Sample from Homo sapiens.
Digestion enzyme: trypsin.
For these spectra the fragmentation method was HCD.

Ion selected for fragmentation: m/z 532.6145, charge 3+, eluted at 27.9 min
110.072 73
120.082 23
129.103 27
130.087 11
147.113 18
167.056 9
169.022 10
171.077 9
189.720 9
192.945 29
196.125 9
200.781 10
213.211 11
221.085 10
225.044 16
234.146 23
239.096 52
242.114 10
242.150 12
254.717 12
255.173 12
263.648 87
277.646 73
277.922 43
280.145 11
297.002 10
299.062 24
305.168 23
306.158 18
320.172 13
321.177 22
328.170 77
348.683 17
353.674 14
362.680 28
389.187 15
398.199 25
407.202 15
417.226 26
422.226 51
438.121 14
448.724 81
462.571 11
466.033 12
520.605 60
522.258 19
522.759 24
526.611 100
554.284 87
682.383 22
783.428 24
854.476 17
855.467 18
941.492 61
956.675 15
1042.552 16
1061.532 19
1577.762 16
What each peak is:
147.113 y(1) +K
234.146 y(2) +S
321.177 y(3) +S
422.226 y(4) +T
682.383 y(6) +FL
783.428 y(7) +T
941.492 y(9) +SA
1042.552 y(10) +T
320.172 b(2) +RY
417.226 b(3) +P
554.284 b(4) +H
277.646 b(4)++
328.170 b(5)++ +T
407.202 b(7)++ +SA
1061.532 b(9) +TF
129.103 y(1)-H2O
130.087 y(1)-NH3
362.680 b(6)-H2O++
398.199 b(7)-H2O++
448.724 b(8)-H2O++
522.258 b(9)-H2O++
526.611 prec-H2O+++
110.072 imm(H)
120.082 imm(F)
522.759 b(9)-H2O++ iso1
Best hit: RYPHTSATFLTSSK - near certain
Mods: none | Monoisotopic mass: 1594.8104 Da | Precursor error: +7.1 ppm | Source protein: Uncharacterized protein C1orf105 (C1orf105, O95561) | Residues: 36-49 | Organism: Homo sapiens | Observed mass: 1594.822 Da | Residues whose order the peaks leave open: R1-Y2, S6-A7